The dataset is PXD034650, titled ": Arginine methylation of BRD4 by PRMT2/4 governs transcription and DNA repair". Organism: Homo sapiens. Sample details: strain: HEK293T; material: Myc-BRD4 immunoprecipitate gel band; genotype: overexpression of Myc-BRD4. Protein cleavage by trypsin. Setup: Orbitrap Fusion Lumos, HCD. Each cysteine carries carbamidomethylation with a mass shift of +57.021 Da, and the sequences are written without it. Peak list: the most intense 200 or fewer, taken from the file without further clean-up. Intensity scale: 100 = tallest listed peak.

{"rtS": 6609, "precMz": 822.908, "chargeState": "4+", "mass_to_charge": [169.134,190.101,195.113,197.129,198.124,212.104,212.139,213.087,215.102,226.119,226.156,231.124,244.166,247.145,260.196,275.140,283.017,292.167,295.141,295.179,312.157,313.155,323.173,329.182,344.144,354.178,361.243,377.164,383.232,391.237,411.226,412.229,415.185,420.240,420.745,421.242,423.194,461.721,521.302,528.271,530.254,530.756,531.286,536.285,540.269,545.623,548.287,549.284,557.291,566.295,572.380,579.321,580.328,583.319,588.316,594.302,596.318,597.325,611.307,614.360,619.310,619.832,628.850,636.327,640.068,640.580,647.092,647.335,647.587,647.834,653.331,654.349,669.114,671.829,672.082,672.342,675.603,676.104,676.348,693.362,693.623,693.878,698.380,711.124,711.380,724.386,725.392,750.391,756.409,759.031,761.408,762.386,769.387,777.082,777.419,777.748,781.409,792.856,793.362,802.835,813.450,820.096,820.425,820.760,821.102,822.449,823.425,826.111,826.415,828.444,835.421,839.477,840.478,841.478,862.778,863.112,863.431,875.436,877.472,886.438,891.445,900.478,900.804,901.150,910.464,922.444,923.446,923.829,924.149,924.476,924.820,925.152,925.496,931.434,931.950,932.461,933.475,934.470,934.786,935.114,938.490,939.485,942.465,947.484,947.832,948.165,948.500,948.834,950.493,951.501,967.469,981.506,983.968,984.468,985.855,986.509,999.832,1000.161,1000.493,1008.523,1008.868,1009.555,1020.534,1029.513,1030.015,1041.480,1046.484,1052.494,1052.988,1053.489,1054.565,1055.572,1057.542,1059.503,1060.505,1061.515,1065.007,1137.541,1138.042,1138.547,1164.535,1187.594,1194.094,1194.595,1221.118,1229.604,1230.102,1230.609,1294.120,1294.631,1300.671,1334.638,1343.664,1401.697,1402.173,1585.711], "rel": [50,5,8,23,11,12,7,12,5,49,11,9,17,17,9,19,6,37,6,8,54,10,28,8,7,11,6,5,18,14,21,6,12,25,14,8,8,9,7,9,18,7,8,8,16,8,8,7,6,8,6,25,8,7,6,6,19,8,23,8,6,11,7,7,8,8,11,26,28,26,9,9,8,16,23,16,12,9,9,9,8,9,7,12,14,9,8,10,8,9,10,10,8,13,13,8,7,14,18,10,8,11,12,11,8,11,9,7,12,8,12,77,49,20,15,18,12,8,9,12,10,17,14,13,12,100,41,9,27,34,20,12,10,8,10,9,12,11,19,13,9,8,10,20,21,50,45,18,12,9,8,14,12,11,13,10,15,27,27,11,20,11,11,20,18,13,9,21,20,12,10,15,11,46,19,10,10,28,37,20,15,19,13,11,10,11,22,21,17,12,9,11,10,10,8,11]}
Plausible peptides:
- YKPVDVEALGLHDYCDIIKHPMDMSTIK, probability 0.90
Modified residues: only the fixed ones; Monoisotopic mass: 3287.6029 Da; Intensity explained: 32%; Taxon: Homo sapiens; Precursor neutral mass: 3287.603 Da; Termini: one end was not made by the enzyme
Explained peaks: 195.113 -> b3 2+; 260.196 -> y2; 275.140 -> b2-NH3; 292.167 -> b2; 312.157 -> internal PVD; 361.243 -> y3; 411.226 -> internal PVDV; 412.229 -> internal PVDV 13C; 415.185 -> internal DVEA; 461.721 -> y8 2+; 528.271 -> b10-NH3 2+; 530.254 -> y9 2+; 530.756 -> y9 2+ 13C; 540.269 -> internal PVDVE; 579.321 -> y5; 580.328 -> y5 13C; 594.302 -> y10 2+; 611.307 -> internal PVDVEA; 676.348 -> y6-H2O; 698.380 -> y12-H2O 2+; 922.444 -> y8; 923.446 -> y8 13C; 967.469 -> y25 3+; 983.968 -> y16 2+; 984.468 -> y16 2+ 13C; 999.832 -> y26 3+; 1000.161 -> y26 3+ 13C; 1000.493 -> y26 3+ 13C2; 1041.480 -> y9-H2O; 1052.494 -> y17 2+; 1052.988 -> y17 2+ 13C; 1053.489 -> y17 2+ 13C2; 1054.565 -> b10-H2O; 1059.503 -> y9; 1060.505 -> y9 13C; 1061.515 -> y9 13C2; 1137.541 -> y19 2+; 1138.042 -> y19 2+ 13C; 1138.547 -> y19 2+ 13C2; 1187.594 -> y10; 1194.094 -> y20 2+; 1194.595 -> y20 2+ 13C; 1229.604 -> y21 2+; 1230.102 -> y21 2+ 13C; 1230.609 -> y21 2+ 13C2; 1294.120 -> y22 2+; 1294.631 -> y22 2+ 13C; 1300.671 -> y11; 1334.638 -> y23-H2O 2+; 1343.664 -> y23 2+